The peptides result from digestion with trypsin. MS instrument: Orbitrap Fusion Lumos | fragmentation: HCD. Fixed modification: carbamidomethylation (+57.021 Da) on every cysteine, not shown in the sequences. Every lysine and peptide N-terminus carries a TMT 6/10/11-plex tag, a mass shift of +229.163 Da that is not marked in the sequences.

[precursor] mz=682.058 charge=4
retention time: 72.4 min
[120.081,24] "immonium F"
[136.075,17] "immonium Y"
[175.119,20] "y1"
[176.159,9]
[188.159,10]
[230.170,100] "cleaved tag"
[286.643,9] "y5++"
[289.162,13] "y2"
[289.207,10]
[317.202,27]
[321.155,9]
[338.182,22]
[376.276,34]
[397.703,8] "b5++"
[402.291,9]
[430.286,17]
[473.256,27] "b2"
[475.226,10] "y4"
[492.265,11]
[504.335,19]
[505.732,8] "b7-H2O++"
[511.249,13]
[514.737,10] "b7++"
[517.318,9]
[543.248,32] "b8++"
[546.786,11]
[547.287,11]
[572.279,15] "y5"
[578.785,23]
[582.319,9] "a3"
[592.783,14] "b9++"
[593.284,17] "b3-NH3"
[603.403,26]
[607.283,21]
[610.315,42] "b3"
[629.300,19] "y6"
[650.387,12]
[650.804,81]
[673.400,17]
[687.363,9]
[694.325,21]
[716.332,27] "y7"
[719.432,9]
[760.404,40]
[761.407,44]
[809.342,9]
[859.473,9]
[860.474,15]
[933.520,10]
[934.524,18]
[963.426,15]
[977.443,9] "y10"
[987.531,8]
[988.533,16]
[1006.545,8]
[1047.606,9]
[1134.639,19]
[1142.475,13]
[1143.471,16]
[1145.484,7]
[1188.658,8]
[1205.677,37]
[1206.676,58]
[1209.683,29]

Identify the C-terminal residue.
That is arginine (R).

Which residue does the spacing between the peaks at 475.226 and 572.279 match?
The peaks are 97.053 apart, matching proline (P) with residue mass 97.053.

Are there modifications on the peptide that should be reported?
Yes, namely oxidation on M7.

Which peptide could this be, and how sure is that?
QDHPSSM[Oxidation]GVYGQESGGFSGPGENR, probability 0.99
Further peaks fit a co-eluting peptide: SLSQDVQK (2+), giving y1 376.276, b2 430.286, y2 504.335, b3 517.318, y3 603.403, b5 760.404, b6 859.473, y6 933.520, b7 987.531